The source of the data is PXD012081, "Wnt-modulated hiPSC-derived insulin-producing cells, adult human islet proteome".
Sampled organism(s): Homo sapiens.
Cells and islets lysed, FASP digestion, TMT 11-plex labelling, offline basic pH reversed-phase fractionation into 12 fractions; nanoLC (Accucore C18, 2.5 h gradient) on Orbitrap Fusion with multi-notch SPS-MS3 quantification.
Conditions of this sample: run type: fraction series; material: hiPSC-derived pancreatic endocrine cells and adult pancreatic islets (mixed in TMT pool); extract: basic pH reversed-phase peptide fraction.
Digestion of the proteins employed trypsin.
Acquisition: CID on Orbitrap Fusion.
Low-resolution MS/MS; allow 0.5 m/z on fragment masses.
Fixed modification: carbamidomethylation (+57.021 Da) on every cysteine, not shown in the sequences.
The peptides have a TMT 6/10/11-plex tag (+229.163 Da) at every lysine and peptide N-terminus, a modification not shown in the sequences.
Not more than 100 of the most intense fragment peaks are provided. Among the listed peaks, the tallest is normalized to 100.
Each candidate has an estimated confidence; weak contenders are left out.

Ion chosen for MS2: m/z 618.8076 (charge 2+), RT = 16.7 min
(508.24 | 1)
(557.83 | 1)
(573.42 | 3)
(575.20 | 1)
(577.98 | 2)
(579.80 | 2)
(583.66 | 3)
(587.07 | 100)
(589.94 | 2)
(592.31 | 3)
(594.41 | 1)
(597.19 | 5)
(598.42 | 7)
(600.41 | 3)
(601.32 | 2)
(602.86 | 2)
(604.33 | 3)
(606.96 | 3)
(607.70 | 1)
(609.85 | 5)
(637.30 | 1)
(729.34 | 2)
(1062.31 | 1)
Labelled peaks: 600.41 (b3), 729.34 (b4), 609.85 (prec-H2O^2)
First choice: LQEEGM[+15.9949]ER [90%]
Chemical formula: C47[13C]4H86N13[15N]O19S
Calculated mass: 1235.6019 Da
Intensity explained: 6%
Cleavages seen: 2 of 7
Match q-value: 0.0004
From protein: E3 ubiquitin-protein ligase LRSAM1 (LRSAM1, Q6UWE0)
Residues: 565-572
Order taken from the database: L1-E3, G5-R8